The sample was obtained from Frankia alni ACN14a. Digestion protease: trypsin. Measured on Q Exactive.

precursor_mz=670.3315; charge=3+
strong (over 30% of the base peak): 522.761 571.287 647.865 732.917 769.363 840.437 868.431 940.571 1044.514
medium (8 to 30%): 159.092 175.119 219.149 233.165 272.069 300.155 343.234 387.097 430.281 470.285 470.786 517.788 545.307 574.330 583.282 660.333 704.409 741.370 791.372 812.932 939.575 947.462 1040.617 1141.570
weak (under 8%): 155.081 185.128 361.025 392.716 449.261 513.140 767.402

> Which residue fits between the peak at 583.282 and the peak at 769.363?
The two peaks differ by 186.081; this matches tryptophan (W), residue mass 186.079.

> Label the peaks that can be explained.
y1 +R: 175.119
y4 +LAA: 430.281
y5 +D: 545.307
y6 +D: 660.333
y7 +M: 791.372
y9 +GV: 947.462
y10 +P: 1044.514
y10++: 522.761
y11 +P: 1141.570
y11++: 571.287
b5: 583.282
b6 +W: 769.363
b7 +V: 868.431
a6: 741.370
a7: 840.437
internal-PG: 155.081
internal-LA: 185.128
internal-DLA: 300.155
imm. W: 159.092

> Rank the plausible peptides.
RPEAEWVPPGVMDDLAAR
Conf.: highly likely, 90%
Other possibilities: -

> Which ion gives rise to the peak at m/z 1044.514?
The ion y10 gives the peak at m/z 1044.514; it corresponds to the last 10 residues (PGVMDDLAAR), charge 1+.

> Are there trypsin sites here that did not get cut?
No site was missed.

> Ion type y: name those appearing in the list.
y1, y4, y5, y6, y7, y9, y10 and y11.